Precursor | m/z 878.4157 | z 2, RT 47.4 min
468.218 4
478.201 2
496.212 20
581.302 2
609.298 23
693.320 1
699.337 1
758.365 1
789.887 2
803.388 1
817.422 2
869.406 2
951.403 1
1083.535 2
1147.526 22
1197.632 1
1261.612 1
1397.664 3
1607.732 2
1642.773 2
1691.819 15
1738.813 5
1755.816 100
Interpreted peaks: [(468.218, "a5+"), (478.201, "b5-H2O+"), (496.212, "b5+"), (581.302, "a6+"), (609.298, "b6+"), (693.320, "y5+"), (699.337, "y11++"), (758.365, "y6-CH4SO+"), (869.406, "precursor-H2O++"), (951.403, "y7+"), (1147.526, "y9+"), (1397.664, "y11+"), (1642.773, "y14+"), (1755.816, "precursor+")]
Peptide call: (ac)-AGTSHIPVEEM(ox)EELR (strong)
Intensity explained: 86%; Cleavages seen: 6 of 14; Observed mass: 1754.817 Da

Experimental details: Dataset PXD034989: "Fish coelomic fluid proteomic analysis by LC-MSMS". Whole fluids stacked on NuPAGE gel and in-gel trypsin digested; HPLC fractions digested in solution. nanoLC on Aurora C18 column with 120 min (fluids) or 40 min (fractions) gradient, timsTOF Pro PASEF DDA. Digestion enzyme: trypsin. Spectra from timsTOF Pro.